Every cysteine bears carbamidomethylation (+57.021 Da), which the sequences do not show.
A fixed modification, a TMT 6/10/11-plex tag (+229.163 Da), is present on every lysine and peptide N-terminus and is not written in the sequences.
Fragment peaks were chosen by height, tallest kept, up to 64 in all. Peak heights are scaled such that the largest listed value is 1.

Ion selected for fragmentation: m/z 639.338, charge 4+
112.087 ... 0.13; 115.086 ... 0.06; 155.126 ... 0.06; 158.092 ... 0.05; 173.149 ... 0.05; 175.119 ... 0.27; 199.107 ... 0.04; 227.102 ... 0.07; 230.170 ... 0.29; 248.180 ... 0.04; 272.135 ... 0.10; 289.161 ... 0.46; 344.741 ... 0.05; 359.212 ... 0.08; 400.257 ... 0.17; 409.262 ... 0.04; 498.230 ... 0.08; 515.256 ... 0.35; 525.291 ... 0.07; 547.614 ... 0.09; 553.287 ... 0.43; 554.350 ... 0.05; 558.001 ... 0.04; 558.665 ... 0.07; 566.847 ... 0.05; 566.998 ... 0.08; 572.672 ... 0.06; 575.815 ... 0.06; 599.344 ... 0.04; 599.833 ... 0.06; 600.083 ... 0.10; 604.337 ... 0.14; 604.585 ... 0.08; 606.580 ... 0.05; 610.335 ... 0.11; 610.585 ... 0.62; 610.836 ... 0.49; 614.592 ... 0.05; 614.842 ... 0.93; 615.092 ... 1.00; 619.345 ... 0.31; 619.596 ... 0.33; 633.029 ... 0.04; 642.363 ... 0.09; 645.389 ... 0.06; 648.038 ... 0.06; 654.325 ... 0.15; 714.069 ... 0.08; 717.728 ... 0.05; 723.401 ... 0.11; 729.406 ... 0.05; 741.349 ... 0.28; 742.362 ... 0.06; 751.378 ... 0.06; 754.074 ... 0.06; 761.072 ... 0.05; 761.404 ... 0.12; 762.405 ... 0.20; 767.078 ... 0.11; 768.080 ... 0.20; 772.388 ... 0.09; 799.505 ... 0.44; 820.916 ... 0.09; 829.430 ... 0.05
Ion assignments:
175.119 → y1
289.161 → y2
515.256 → y4
741.349 → y6
654.325 → y11²⁺
553.287 → y14³⁺
359.212 → b1
158.092 → y1-NH3
272.135 → y2-NH3
498.230 → y4-NH3
772.388 → y13-NH3²⁺
799.505 → b3-H3PO4
400.257 → b3-H3PO4²⁺
614.842 → prec-H3PO4⁴⁺
112.087 → imm. R-NH3
230.170 → tag ion
615.092 → prec-H3PO4⁴⁺+i
Sequence: EKT(ph)PPRPQGQRPEPENR (confidence 99%)
Modifications: phosphorylation on T3
Chemical formula: C100[13C]8H179N32[15N]2O35P
Protein match: E3 ubiquitin-protein ligase RNF185 (RNF185, Q96GF1)
Organism: Homo sapiens
Observed mass: 2553.323 Da
Stretches of unproven order: K2-T3, P4-R6, P7-R11, P12-E13, P14-E15

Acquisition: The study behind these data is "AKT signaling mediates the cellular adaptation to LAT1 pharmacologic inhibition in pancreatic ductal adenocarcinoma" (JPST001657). The sample analysed here came from Homo sapiens. Cell lysates digested, labelled with tandem mass tags, phosphopeptides enriched by immobilized metal affinity chromatography (stepwise elution fractions); LC-MS/MS on a Q Exactive with MS2-based TMT quantitation. Protease used: trypsin. Data were collected on Q Exactive.